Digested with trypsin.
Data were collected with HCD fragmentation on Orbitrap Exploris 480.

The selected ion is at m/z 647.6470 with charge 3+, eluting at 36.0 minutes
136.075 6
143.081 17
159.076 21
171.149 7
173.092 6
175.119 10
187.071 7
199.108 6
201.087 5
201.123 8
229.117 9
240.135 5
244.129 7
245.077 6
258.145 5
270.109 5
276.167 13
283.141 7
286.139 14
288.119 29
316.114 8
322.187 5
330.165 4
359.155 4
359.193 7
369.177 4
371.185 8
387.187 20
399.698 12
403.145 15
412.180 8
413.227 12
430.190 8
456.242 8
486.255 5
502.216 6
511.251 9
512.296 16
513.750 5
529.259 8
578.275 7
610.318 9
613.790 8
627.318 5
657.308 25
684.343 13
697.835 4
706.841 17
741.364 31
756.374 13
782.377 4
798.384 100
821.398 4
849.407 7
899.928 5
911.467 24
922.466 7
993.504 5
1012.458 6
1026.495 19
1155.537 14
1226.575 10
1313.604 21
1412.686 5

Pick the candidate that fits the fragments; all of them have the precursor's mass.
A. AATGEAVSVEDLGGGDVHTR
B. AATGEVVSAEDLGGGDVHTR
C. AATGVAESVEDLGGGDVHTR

Candidate B. Matches (b and y ions) = 22 for A, 29 for B and 20 for C.

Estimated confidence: 99%
Peak labels: y1+ = 175.119 | y2+ = 276.167 | y3+ = 413.227 | y4+ = 512.296 | y5+ = 627.318 | y6+ = 684.343 | y7+ = 741.364 | y7++ = 371.185 | y8+ = 798.384 | y8++ = 399.698 | y9+ = 911.467 | y9++ = 456.242 | y10+ = 1026.495 | y10++ = 513.750 | y11+ = 1155.537 | y11++ = 578.275 | y12+ = 1226.575 | y12++ = 613.790 | y13+ = 1313.604 | y13++ = 657.308 | y14+ = 1412.686 | y14++ = 706.841 | y15++ = 756.374 | y17++ = 849.407 | y18++ = 899.928 | b2+ = 143.081 | b3+ = 244.129 | b5+ = 430.190 | b6+ = 529.259 | y14-H2O++ = 697.835 | b4-H2O+ = 283.141 | b5-H2O+ = 412.180 | b6-H2O+ = 511.251 | b7-H2O+ = 610.318 | b11-H2O+ = 1012.458 | int TG = 159.076 | int AT = 173.092 | int GE = 187.071 | int AE = 201.087 | int EV-CO = 201.123 | int EV = 229.117 | int VSA-H2O = 240.135 | int ED = 245.077 | int VSA = 258.145 | int TGE-H2O = 270.109 | int GEV = 286.139 | int TGE = 288.119 | int AED = 316.114 | int ATGE = 359.155 | int TGEV = 387.187 | int SAED = 403.145